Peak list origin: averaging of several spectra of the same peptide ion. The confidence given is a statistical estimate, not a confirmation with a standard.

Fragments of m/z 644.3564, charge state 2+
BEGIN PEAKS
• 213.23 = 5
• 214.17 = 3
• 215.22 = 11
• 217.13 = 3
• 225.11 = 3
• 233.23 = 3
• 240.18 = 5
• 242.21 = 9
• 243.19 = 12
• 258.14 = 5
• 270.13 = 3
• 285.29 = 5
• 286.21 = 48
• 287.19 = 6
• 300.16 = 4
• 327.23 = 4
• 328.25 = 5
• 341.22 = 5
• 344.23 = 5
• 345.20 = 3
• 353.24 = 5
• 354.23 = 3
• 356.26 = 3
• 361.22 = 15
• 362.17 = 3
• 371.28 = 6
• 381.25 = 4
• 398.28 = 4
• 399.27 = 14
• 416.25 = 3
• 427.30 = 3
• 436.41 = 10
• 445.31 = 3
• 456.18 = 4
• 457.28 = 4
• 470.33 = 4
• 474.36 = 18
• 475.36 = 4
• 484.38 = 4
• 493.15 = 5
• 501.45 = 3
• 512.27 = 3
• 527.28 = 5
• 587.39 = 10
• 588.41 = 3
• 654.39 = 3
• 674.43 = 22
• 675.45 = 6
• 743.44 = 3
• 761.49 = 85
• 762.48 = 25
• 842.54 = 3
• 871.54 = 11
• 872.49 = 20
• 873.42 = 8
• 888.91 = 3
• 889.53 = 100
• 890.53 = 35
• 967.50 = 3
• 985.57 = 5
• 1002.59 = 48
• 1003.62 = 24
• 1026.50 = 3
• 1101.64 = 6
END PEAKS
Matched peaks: [(258.14, "a3"), (286.21, "b3"), (344.23, "y2-NH3"), (361.22, "y2"), (362.17, "y2 13C"), (371.28, "a4"), (399.27, "b4"), (436.41, "y7-H2O(2+)"), (445.31, "y7(2+)"), (457.28, "y3-NH3"), (474.36, "y3"), (475.36, "y3 13C"), (527.28, "b5"), (587.39, "y4"), (588.41, "y4 13C"), (674.43, "y5"), (675.45, "y5 13C"), (743.44, "y6-H2O"), (761.49, "y6"), (762.48, "y6 13C"), (871.54, "y7-H2O"), (872.49, "y7-NH3"), (873.42, "y7-NH3 13C"), (889.53, "y7"), (890.53, "y7 13C"), (985.57, "y8-NH3"), (1002.59, "y8"), (1003.62, "y8 13C"), (1101.64, "y9")]
Best match: AN(+0.98)VLQSSILWR [very strong, 99%]
Matched intensity: 78%
Backbone bonds with an ion: 8 of 10
Taxon: Escherichia coli
Residues the ladder does not order: A1-N2, W10-R11

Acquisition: Sample: Escherichia coli. Fragmentation | HCD. Fragments were measured at unit resolution, so match them within 0.5 m/z.